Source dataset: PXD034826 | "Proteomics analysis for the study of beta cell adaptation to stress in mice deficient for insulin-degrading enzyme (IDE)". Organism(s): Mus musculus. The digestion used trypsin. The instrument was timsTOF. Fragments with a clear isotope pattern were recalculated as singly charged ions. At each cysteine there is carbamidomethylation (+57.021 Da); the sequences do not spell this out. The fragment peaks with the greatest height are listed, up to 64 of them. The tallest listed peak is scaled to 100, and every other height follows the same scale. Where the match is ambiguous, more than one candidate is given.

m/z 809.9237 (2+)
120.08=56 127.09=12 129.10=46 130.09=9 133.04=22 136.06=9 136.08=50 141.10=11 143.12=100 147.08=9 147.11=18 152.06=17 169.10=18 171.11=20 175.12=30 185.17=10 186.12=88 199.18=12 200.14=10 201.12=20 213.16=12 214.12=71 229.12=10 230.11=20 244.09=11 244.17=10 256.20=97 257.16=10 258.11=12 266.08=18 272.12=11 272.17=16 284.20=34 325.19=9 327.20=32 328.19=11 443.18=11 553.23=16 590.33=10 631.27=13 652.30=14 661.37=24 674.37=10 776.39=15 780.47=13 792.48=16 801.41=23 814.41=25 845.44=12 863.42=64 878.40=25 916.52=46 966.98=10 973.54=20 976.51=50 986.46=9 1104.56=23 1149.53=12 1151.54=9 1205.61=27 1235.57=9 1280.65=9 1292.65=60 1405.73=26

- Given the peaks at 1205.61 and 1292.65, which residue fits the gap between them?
  Spacing 87.04 -> serine (S), residue mass 87.03.

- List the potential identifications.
  NVLSTQLSDASQSLR (99%)

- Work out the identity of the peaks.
  175.12  y1
590.33  y5
661.37  y6
776.39  y7
863.42  y8
976.51  y9
1104.56  y10
1205.61  y11
1292.65  y12
1405.73  y13
214.12  b2
327.20  b3
186.12  a2
801.41  parent-NH3^2

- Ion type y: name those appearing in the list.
  y1, y5, y6, y7, y8, y9, y10, y11, y12 and y13.

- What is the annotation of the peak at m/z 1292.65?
  The signal at m/z 1292.65 corresponds to y12, namely the last 12 residues (STQLSDASQSLR), charge 1+.